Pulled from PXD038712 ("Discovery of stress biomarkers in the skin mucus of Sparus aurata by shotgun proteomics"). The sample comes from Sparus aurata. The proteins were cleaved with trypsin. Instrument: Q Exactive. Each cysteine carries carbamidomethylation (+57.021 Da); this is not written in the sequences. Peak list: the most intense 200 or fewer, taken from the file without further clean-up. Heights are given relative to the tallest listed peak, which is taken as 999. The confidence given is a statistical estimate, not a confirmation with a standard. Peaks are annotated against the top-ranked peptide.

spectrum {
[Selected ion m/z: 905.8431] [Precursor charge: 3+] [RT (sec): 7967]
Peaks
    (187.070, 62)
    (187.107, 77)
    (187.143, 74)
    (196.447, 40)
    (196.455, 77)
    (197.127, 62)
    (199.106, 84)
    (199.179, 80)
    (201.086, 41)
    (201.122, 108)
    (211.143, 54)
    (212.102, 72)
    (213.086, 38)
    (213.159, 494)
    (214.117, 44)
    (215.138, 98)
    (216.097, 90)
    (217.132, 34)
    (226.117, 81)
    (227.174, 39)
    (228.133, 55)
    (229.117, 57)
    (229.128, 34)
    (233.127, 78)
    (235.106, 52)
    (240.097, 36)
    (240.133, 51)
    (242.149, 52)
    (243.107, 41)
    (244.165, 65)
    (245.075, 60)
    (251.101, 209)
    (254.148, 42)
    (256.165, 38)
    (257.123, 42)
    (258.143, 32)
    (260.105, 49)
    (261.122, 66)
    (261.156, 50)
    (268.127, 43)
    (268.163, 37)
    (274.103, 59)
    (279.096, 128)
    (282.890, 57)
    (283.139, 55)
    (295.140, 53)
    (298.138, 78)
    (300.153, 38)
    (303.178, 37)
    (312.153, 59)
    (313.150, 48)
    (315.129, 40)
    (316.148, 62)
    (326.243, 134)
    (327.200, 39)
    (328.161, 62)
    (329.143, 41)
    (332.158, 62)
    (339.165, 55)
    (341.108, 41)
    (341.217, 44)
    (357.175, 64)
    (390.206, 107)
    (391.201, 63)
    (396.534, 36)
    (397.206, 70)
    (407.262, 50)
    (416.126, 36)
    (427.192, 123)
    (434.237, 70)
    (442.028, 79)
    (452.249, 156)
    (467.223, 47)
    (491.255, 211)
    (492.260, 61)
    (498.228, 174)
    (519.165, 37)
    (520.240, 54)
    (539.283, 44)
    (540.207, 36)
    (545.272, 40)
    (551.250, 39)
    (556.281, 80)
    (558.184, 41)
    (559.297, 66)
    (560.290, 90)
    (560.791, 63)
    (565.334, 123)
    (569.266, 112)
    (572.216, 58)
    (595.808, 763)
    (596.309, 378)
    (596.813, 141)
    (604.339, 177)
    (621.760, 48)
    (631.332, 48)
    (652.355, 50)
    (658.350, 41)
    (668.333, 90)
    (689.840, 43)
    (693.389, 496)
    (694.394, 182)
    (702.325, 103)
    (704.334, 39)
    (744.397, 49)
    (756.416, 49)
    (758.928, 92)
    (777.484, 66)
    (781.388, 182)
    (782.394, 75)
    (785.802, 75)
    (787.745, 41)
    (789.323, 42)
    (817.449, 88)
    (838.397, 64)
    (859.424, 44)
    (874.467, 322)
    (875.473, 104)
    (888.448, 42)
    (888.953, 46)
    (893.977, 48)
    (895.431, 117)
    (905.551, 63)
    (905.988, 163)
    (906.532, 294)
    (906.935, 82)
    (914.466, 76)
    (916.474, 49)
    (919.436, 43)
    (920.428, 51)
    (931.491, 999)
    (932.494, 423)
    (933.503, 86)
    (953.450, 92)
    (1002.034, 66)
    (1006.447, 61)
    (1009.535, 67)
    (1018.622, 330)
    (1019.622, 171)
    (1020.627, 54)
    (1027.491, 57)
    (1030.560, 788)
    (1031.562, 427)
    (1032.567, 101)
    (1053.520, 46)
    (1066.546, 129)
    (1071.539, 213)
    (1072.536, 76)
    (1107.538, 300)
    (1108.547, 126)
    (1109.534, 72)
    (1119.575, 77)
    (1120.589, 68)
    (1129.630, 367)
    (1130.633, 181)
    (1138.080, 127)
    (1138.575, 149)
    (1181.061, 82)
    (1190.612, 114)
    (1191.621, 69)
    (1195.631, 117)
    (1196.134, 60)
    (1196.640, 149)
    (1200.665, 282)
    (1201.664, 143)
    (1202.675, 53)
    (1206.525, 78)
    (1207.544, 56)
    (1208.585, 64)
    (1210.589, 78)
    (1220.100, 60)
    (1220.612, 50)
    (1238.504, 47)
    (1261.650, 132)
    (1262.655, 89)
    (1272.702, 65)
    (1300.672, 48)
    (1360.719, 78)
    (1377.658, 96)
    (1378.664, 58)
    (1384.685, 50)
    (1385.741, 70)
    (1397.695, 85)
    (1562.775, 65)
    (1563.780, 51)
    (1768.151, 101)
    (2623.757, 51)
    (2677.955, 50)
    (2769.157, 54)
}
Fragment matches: y2 +QR 303.18, y3 +S 390.21, y4 +T 491.26, y5 +L 604.34, y7 +NV 817.45, y8 +G 874.47, y9 +G 931.49, y10 +V 1030.56, y11 +V 1129.63, y12 +A 1200.67, y14 +NA 1385.74, y24²⁺ 1195.63, b2 +VI 213.16, b3 +I 326.24, b8 777.48, b10 +LQ 1018.62, y9-NH3 914.47, VGG internal 214.12, GSI-H2O internal 240.13, AAV internal 242.15, VVG internal 256.17, NAA internal 257.12, GSI internal 258.14, QPS-H2O internal 295.14, QPS internal 313.15, NVL internal 327.20, VGGN internal 328.16, PPGS internal 339.17, AAVV internal 341.22, PSQN internal 427.19, PPGSI internal 452.25, PSQNA internal 498.23, PPGSIL internal 565.33, PSQNAA internal 569.27, y4+i 492.26, y8+i 875.47, y9+i 932.49, y9+2i 933.50, b10+i 1019.62, b10+2i 1020.63, y10+i 1031.56, y10+2i 1032.57, y11+i 1130.63, y24²⁺+i 1196.13, y24²⁺+2i 1196.64, y12+i 1201.66, y12+2i 1202.68
Candidate peptides:
#1 VIIPPGSILQPSQNAAVVGGNVLTSQR, probability 0.99
Elemental formula: C119H203N35O37 | Monoisotopic mass: 2714.5079 Da | Error: -0.2 ppm | Matched intensity: 40% | Bonds covered: 15 of 26 | Protein: 5-oxoprolinase, ATP-hydrolysing (OPLAH, A0A671WEW8) | Measured neutral mass: 2714.507 Da | Stretches of unproven order: V1-I2, P4-I8, L9-Q10, P11-Q13, N14-A15, N21-V22, Q26-R27